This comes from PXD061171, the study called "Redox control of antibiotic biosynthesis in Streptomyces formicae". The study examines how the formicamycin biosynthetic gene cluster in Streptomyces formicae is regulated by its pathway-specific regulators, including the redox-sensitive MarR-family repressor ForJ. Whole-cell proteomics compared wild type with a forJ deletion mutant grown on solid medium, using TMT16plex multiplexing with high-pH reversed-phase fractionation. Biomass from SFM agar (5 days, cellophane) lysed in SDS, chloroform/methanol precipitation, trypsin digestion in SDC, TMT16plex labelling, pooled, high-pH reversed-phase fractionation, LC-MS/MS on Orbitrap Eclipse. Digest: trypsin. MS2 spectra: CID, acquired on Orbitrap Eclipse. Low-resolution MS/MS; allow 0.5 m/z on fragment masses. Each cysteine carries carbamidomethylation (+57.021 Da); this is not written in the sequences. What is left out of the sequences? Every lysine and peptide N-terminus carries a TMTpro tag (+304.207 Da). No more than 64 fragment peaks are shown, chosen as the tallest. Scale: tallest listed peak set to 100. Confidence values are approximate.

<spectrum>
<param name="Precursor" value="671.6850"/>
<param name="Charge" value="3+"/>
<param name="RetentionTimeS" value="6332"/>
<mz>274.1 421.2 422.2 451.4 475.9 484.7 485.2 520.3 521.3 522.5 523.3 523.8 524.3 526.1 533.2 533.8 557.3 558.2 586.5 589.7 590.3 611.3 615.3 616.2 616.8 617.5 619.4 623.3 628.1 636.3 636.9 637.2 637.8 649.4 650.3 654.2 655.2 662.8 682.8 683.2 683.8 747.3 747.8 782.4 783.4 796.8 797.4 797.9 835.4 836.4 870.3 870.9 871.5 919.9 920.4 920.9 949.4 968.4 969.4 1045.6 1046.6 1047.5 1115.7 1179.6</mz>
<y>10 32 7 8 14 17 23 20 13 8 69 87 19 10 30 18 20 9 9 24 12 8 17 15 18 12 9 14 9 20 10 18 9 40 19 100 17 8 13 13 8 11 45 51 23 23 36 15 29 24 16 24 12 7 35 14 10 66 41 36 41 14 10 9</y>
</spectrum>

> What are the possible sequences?
- SSSTDWPLWEVFVR | confident

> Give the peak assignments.
274.1: y(2)+; 421.2: y(3)+; 422.2: y(3)+ isotope; 451.4: a(2)+; 520.3: y(4)+; 523.3: y(8)++; 533.2: b(7)++; 589.7: b(8)++; 616.8: y(9)++; 649.4: y(5)+; 650.3: y(5)+ isotope; 682.8: b(9)++; 747.8: b(10)++; 782.4: b(5)+; 783.4: b(5)+ isotope; 796.8: b(11)++; 835.4: y(6)+; 870.9: b(12)++; 920.4: b(13)++; 968.4: b(6)+; 969.4: b(6)+ isotope; 1045.6: y(8)+

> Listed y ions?
y2, y3, y4, y5, y6, y8 and y9.

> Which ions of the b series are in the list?
b5, b6, b7, b8, b9, b10, b11, b12 and b13.

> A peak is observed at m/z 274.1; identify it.
The ion observed at m/z 274.1 is y(2)+. It represents the last 2 residues (VR), charge 1+.

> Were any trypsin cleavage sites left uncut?
No missed sites.